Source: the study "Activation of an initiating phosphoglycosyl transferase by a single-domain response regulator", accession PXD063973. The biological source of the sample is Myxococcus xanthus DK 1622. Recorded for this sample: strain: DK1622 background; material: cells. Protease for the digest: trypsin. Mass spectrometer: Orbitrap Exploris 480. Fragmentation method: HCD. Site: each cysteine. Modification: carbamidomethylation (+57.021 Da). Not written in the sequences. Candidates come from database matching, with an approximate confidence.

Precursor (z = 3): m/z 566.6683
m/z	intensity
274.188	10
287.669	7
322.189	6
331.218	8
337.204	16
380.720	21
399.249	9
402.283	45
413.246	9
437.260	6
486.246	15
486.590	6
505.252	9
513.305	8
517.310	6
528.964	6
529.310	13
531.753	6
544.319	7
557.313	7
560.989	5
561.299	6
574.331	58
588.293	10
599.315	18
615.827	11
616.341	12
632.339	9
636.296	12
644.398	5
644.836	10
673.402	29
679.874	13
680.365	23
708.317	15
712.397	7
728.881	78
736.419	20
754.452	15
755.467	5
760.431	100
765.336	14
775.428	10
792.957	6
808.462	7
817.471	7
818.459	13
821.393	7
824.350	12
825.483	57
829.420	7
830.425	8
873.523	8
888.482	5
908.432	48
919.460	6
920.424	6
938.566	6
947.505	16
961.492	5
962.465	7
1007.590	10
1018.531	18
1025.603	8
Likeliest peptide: ILLKGDNALSVGDVRK - 0.99
Mods: none; Calculated monoisotopic mass: 1696.9836 Da; Intensity explained: 49%; Measured neutral mass: 1696.983 Da
Fragment ions:
760.431 → y7
574.331 → y5
825.483 → b8
402.283 → y3
673.402 → y6
380.720 → y7++
736.419 → y14++
337.204 → y6++
754.452 → b7
679.874 → y13++
615.827 → y12++
1007.590 → b10-H2O
413.246 → b8++
873.523 → y8
513.305 → b10++
1025.603 → b10
808.462 → b8-NH3
287.669 → y5++
792.957 → y15++
517.310 → y4
938.566 → b9
437.260 → y8++
560.989 → precursor-NH3+++